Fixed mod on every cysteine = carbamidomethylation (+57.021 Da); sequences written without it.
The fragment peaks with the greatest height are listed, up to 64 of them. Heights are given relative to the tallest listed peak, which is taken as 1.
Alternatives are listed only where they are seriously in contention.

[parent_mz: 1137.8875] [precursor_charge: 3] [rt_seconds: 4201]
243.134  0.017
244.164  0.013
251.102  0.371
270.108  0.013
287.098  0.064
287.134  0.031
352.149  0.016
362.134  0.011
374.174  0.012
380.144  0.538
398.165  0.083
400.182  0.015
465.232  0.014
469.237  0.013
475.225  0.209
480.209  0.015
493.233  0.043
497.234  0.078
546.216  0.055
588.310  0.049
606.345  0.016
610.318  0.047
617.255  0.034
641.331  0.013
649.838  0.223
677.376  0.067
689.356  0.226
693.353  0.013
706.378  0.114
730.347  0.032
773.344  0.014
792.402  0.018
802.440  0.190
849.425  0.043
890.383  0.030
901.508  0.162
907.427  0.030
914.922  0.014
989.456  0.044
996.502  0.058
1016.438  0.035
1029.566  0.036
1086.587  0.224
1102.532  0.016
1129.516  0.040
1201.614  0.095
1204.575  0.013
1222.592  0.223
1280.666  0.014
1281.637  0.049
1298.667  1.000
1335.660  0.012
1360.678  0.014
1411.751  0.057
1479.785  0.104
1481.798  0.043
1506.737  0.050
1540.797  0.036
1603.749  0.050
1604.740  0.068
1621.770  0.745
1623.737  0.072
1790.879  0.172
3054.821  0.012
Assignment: (carb)-EQEMATVASSSSLEKSYELPDGQVITIGNER 0.85
Modified residues: carbamylation on the N-terminus | Monoisotopic mass: 3410.6148 Da | Precursor mass error: +7.6 ppm | Share of listed intensity explained: 65% | Backbone bonds with an ion: 12 of 30 | Neutral mass: 3410.641 Da
Ion assignments: y12 at 1298.667; internal SYE at 380.144; internal SY at 251.102; y6 at 689.356; y10 at 1086.587; y12(2+) at 649.838; y4 at 475.225; y7 at 802.440; y16 at 1790.879; y8 at 901.508; y13(2+) at 706.378; y11 at 1201.614; internal PDGQ at 398.165; internal PDGQV at 497.234; y13 at 1411.751; y12-NH3 at 1281.637; y5 at 588.310; internal PDGQVI at 610.318; y9 at 1029.566; y14 at 1540.797; y2-NH3 at 287.134; internal LE at 243.134; internal DGQV at 400.182; y12-H2O at 1280.666; internal PDG at 270.108; internal SYE-H2O at 362.134

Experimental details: In terms of species, the sample is from Homo sapiens. Conditions of this sample: clinical group: rheumatoid arthritis; material: CD19+ B cells; method: LC-MS/MS Q Exactive. The peptide ions were fragmented by HCD.